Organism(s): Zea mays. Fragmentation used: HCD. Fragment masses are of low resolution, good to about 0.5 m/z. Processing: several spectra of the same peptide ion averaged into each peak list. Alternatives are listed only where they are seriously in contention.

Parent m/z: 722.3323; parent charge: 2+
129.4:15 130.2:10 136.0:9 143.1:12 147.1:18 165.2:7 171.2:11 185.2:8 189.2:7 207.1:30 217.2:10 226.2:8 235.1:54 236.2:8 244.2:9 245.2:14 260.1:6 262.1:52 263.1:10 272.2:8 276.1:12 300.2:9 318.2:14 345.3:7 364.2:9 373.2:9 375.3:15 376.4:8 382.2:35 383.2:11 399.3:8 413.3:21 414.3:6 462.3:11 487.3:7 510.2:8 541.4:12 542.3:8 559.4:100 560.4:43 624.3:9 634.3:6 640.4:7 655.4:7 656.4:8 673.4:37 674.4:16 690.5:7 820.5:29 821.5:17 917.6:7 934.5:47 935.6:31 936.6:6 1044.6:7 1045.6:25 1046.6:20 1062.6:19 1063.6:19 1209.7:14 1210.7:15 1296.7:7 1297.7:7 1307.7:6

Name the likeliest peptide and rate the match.
1. M(ox)SFQNFNPSIDK | 0.99

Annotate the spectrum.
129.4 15 ?
130.2 10 ?
136.0 9 ?
143.1 12 ?
147.1 18 y1
165.2 7 ?
171.2 11 ?
185.2 8 ?
189.2 7 ?
207.1 30 a2
217.2 10 b2-H2O
226.2 8 ?
235.1 54 b2
236.2 8 ?
244.2 9 y2-H2O
245.2 14 y2-NH3
260.1 6 ?
262.1 52 y2
263.1 10 ?
272.2 8 ?
276.1 12 ?
300.2 9 ?
318.2 14 ?
345.3 7 ?
364.2 9 b3-H2O
373.2 9 ?
375.3 15 y3
376.4 8 ?
382.2 35 b3
383.2 11 b3 isotope
399.3 8 ?
413.3 21 ?
414.3 6 ?
462.3 11 y4
487.3 7 ?
510.2 8 b4
541.4 12 y5-H2O
542.3 8 ?
559.4 100 y5
560.4 43 y5 isotope
624.3 9 b5
634.3 6 ?
640.4 7 ?
655.4 7 y6-H2O
656.4 8 y6-NH3
673.4 37 y6
674.4 16 y6 isotope
690.5 7 ?
820.5 29 y7
821.5 17 y7 isotope
917.6 7 y8-NH3
934.5 47 y8
935.6 31 y8 isotope
936.6 6 ?
1044.6 7 y9-H2O
1045.6 25 y9-NH3
1046.6 20 y9-NH3 isotope
1062.6 19 y9
1063.6 19 ?
1209.7 14 y10
1210.7 15 ?
1296.7 7 y11
1297.7 7 ?
1307.7 6 ?

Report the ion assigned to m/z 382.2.
m/z 382.2 is due to b3, that is, the first 3 residues (MSF), charge 1+.

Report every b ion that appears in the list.
b2, b3, b4 and b5.

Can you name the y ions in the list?
y1, y2, y3, y4, y5, y6, y7, y8, y9, y10 and y11.